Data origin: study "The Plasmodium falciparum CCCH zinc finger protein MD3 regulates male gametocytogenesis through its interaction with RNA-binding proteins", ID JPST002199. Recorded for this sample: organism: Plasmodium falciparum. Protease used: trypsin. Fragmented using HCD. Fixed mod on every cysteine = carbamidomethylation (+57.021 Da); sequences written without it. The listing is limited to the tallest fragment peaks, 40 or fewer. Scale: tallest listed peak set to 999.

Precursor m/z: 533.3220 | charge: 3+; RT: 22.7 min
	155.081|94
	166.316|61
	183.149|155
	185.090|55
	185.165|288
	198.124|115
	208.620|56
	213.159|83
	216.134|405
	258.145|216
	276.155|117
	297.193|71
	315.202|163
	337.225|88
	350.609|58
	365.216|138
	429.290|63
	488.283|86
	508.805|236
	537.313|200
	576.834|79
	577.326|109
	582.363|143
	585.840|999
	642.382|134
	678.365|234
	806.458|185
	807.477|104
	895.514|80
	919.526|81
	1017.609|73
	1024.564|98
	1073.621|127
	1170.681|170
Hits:
* SKVIPGPIKTTTVEK (prob. 99%)
Mods: none | Elemental formula: C72H128N18O22 | Calculated mass: 1596.9451 Da | Bonds covered: 9 of 14 | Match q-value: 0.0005
Peak annotations: 585.84 y11++, 216.13 b2, 185.17 internal-VI-CO, 508.81 y9++, 678.37 y6, 258.15 y2-H2O, 537.31 y10++, 806.46 y7, 1170.68 y11, 315.20 b3, 582.36 b6, 365.22 internal-IPGP, 642.38 y12++, 1073.62 y10, 276.16 y2, 198.12 b2-H2O, 577.33 y5, 155.08 internal-PG, 213.16 internal-VI, 576.83 y11-H2O++, 297.19 b3-H2O